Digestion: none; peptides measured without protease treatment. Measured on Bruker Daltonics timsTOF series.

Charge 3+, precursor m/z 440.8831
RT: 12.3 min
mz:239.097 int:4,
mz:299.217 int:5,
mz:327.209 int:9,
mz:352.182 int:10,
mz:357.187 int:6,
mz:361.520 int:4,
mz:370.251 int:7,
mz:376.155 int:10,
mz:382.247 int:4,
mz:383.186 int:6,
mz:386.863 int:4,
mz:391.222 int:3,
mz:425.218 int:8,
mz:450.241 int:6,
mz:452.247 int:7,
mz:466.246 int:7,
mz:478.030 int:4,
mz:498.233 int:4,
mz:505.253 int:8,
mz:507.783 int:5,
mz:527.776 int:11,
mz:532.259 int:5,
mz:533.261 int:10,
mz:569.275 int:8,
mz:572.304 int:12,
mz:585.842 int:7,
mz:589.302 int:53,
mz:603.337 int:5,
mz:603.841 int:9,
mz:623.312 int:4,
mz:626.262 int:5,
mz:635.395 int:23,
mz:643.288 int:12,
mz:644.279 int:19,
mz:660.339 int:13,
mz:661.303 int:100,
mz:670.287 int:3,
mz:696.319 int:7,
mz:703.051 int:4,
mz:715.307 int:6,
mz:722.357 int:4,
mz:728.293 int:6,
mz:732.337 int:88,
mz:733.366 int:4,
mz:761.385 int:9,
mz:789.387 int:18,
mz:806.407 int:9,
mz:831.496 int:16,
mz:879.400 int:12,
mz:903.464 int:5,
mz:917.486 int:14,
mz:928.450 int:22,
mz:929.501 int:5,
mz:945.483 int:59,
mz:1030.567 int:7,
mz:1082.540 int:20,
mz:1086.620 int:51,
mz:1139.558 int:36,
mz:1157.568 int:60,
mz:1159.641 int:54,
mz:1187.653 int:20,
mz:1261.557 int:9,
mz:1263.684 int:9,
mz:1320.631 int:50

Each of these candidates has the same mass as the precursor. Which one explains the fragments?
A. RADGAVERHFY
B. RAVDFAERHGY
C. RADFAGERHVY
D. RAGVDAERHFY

Option B, RAVDFAERHGY.

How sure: very high
Matched peaks: 239.10 (y2); 299.22 (a3); 327.21 (b3); 357.19 (internal AER); 376.16 (y3); 425.22 (b4-NH3); 532.26 (y4); 533.26 (b9-NH3(2+)); 589.30 (b5); 643.29 (y5-H2O); 644.28 (y5-NH3); 660.34 (b6); 661.30 (y5); 715.31 (y6-NH3); 732.34 (y6); 761.39 (a7); 789.39 (b7); 879.40 (y7); 917.49 (a8); 928.45 (b8-NH3); 945.48 (b8); 1082.54 (b9); 1139.56 (b10); 1320.63 (parent)